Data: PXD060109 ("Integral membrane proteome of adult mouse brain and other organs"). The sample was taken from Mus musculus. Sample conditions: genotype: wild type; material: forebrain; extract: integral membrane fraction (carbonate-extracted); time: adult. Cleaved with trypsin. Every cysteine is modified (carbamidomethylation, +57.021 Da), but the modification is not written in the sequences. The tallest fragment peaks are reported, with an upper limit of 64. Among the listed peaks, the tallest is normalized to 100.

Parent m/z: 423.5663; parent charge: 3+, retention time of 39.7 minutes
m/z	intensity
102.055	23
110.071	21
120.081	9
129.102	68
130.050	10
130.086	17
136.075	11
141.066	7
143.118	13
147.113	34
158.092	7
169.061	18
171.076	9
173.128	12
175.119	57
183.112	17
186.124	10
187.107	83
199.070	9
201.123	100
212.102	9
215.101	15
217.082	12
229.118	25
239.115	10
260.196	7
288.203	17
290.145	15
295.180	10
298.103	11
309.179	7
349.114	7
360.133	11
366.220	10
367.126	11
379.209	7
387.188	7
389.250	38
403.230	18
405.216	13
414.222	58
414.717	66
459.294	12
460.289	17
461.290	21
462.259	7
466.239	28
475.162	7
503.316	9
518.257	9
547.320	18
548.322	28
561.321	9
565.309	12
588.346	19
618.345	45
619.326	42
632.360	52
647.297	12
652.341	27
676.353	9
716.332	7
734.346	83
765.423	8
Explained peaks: 175.119 y1, 466.239 y4, 652.341 y6, 110.071 immonium H, 565.309 y5, 120.081 immonium F, 765.423 y7, 158.092 y1-NH3, 379.209 y3, 309.179 b5^2
Sequences that fit: {"KHTHLSVSFGR": "90%"}
Modifications: none | Calculated monoisotopic mass: 1267.6786 Da | Precursor mass error: -1.2 ppm | Bond coverage: 6 of 10 | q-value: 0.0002 | From protein: Immunoglobulin superfamily member 8 (Igsf8, Q8R366) | Position in protein: 192-202 | Organism: Mus musculus